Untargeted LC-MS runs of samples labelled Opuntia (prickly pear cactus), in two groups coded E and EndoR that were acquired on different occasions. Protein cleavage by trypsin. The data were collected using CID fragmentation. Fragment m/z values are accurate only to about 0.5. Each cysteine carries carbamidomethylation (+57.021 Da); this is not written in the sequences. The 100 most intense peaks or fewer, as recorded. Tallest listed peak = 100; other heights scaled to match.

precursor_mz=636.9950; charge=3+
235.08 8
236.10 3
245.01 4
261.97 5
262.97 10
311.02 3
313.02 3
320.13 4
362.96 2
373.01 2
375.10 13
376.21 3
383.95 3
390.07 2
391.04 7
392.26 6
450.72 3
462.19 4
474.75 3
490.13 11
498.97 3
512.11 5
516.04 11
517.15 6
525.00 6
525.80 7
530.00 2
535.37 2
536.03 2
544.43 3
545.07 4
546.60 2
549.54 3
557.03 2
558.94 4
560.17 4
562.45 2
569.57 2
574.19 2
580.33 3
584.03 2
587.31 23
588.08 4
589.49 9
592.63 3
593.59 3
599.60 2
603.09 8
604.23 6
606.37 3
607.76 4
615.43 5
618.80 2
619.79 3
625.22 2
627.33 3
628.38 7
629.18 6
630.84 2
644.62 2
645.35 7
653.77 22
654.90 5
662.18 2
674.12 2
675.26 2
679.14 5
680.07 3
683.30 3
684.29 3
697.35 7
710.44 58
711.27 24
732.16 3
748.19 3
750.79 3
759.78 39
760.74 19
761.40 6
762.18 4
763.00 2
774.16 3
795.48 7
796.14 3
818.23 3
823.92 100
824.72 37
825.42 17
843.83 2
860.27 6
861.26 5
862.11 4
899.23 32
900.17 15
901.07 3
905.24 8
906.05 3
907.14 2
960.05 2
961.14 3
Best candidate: VYGAVLEKPSDAYPNASK
Conf.: almost certain, 99%
PTMs: none
Formula: C86H133N21O28
Precursor error: +0.1 ppm
Cleavages seen: 8 of 17
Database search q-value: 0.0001
Fragment ions: [(823.92, "y16 2+"), (710.44, "y13 2+"), (759.78, "y14 2+"), (653.77, "y12 2+"), (516.04, "y5"), (490.13, "b5"), (262.97, "b2"), (589.49, "y11 2+"), (391.04, "b4"), (860.27, "b8"), (679.14, "y6"), (680.07, "y6 isotope")]